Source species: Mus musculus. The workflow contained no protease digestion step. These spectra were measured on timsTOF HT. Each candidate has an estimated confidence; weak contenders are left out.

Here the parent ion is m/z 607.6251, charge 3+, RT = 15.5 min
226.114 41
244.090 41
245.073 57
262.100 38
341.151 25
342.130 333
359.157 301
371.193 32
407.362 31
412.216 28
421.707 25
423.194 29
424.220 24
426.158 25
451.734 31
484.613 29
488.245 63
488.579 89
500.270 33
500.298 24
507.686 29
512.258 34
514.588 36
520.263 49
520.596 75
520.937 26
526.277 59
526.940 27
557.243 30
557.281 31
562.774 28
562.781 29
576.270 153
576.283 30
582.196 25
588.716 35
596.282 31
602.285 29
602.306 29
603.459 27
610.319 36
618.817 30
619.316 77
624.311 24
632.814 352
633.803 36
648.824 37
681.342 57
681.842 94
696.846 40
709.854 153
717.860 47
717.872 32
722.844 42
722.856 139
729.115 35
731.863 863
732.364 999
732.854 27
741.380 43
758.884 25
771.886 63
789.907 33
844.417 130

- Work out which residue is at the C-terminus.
  That is aspartate (D).

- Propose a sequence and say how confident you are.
  APDKTEVTGDHIPTPQD - confident, 99%

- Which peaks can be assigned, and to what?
  y2	262.100
y3	359.157
b4	412.216
b7	741.380
b7^2+	371.193
b11^2+	576.270
b12^2+	632.814
b13^2+	681.342
b14^2+	731.863
b16^2+	844.417
y2-18	244.090
y2-17	245.073
y3-18	341.151
y3-17	342.130
b14-18^2+	722.856
int. PTPQ	424.220
b13^2+ M+1	681.842
b14^2+ M+1	732.364

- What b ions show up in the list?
  b4, b7, b11, b12, b13, b14 and b16.

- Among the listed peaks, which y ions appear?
  y2 and y3.